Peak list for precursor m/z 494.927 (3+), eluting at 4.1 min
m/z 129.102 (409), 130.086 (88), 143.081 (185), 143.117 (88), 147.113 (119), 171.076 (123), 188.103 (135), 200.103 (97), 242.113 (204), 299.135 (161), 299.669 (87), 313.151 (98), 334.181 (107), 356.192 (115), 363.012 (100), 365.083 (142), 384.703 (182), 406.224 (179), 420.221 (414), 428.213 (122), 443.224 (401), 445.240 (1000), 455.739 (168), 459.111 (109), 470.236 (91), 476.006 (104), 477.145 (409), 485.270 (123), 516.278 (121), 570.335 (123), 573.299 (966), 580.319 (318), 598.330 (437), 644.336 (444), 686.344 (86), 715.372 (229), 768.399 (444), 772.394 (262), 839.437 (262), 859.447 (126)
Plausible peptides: {"LGRP[Oxidation]GTP[Oxidation]GAAGAP[Oxidation]GQK": "70%", "something unlisted": "30%"}
Neutral mass: 1481.759 Da
Annotation:
m/z 129.102 (409) y1-H2O, 130.086 (88) y1-NH3, 143.081 (185) internal-AA, 143.117 (88) a2, 147.113 (119) y1, 171.076 (123) internal-P[Oxidation]G, 188.103 (135) n/a, 200.103 (97) internal-GAA, 242.113 (204) internal-P[Oxidation]GA, 299.135 (161) internal-P[Oxidation]GQ, 299.669 (87) b6++, 313.151 (98) internal-P[Oxidation]GAA, 334.181 (107) n/a, 356.192 (115) b7++, 363.012 (100) n/a, 365.083 (142) n/a, 384.703 (182) b8++, 406.224 (179) n/a, 420.221 (414) b9++, 428.213 (122) y4-NH3, 443.224 (401) y10++, 445.240 (1000) y4, 455.739 (168) b10++, 459.111 (109) n/a, 470.236 (91) n/a, 476.006 (104) n/a, 477.145 (409) n/a, 485.270 (123) n/a, 516.278 (121) y5, 570.335 (123) a6, 573.299 (966) y6, 580.319 (318) b6-H2O, 598.330 (437) b6, 644.336 (444) y7, 686.344 (86) n/a, 715.372 (229) y8, 768.399 (444) b8, 772.394 (262) y9, 839.437 (262) b9, 859.447 (126) n/a

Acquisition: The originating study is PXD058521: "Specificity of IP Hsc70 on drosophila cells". Sample organism: Drosophila melanogaster. Sample conditions: material: cells. Protease: trypsin. Mass spectrometer: Q Exactive HF. Fragmentation method: HCD.